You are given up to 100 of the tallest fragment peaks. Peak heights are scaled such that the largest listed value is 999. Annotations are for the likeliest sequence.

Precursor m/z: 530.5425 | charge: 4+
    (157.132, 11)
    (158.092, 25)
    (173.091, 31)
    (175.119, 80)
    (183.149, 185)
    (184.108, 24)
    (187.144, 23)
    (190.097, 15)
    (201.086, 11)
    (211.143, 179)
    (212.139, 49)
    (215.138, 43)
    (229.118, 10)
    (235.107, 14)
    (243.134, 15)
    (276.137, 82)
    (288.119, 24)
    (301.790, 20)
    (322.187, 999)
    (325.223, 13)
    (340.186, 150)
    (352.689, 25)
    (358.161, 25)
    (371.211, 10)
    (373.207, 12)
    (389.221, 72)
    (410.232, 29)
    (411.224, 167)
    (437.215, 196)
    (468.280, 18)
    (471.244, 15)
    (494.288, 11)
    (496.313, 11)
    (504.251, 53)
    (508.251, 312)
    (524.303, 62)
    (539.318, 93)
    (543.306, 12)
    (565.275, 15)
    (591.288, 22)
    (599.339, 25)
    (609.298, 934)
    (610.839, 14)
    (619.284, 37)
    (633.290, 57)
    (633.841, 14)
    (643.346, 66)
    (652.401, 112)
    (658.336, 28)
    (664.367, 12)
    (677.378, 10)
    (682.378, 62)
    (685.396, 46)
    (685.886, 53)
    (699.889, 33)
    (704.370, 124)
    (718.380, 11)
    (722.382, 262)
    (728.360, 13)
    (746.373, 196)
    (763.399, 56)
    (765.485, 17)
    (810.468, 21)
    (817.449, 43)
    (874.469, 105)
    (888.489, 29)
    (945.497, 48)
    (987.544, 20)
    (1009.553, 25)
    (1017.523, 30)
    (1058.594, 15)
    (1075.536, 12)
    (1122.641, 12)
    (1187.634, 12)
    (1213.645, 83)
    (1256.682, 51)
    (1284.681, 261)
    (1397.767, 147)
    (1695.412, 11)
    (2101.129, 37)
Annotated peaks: [(322.187, "y2"), (609.298, "y5"), (508.251, "y4"), (722.382, "y6"), (1284.681, "b11"), (437.215, "y3"), (746.373, "b6"), (183.149, "internal PL-CO"), (211.143, "internal PL"), (411.224, "internal PLEA"), (340.186, "internal PLE"), (1397.767, "b12"), (704.370, "y6-H2O"), (874.469, "b7"), (1213.645, "b10"), (276.137, "b2"), (175.119, "y1"), (389.221, "b3"), (524.303, "internal PLEAL"), (682.378, "b6-CH4SO"), (633.290, "b5"), (504.251, "b4"), (1256.682, "a11"), (212.139, "b2-CH4SO"), (817.449, "y7-H2O"), (215.138, "internal LT"), (173.091, "internal TA"), (888.489, "y8-H2O"), (352.689, "y6-H2O++"), (358.161, "internal LDE"), (158.092, "y1-NH3"), (288.119, "internal TAD"), (187.144, "internal LT-CO"), (591.288, "y5-H2O"), (810.468, "b7-CH4SO"), (468.280, "internal ELKP"), (471.244, "internal LDEL"), (243.134, "internal EL"), (633.841, "b11-H2O++"), (728.360, "b6-H2O"), (325.223, "b3-CH4SO"), (718.380, "a6"), (201.086, "internal EA"), (371.211, "b3-H2O"), (229.118, "internal LD")]
Candidate: M(+15.99)KLDELKPLEALLTADFR
Chance of being right: 99%
Modifications: oxidation on M1
Bonds covered: 14 of 17
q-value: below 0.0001
From protein: glutamate--tRNA ligase (SMACR_05130, A0A8S8ZMM9)
Precursor neutral mass: 2118.141 Da

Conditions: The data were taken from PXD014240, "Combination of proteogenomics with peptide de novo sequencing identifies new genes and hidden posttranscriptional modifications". The specimen is from Sordaria macrospora. Conditions of this sample: strain: R19027 (wild type); genotype: wild type; genome: PRJNA391581; material: mycelium; time: 7 days; medium: BMM liquid medium; method: trypsin digestion, pH 8. The enzyme used for digestion was trypsin.